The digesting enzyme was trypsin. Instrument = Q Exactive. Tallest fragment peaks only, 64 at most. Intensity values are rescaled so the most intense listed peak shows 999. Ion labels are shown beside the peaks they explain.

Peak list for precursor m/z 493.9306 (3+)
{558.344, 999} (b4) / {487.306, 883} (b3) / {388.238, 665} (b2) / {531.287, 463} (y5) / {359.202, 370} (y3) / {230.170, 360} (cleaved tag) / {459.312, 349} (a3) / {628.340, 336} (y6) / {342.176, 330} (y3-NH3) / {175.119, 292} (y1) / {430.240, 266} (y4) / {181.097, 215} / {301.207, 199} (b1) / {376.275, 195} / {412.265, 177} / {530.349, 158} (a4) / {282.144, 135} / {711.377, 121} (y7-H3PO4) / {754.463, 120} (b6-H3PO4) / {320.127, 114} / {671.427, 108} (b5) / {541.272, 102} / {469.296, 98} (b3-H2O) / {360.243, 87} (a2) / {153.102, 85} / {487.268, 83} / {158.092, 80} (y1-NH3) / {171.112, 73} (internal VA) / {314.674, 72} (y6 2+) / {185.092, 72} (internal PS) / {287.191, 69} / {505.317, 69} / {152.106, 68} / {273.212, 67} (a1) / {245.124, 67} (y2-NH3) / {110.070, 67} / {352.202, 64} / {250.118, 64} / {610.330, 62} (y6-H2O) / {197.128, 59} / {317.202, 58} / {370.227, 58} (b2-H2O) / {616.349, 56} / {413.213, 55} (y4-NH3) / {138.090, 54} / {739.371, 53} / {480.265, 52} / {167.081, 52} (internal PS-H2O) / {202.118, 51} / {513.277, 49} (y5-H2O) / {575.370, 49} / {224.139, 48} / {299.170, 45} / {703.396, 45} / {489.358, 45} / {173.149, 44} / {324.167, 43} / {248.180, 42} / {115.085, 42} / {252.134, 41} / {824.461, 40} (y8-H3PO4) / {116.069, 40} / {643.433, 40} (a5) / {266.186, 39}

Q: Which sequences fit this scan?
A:
1) [TMT6plex]-ASVALT[Phospho]PTAPSR: 99%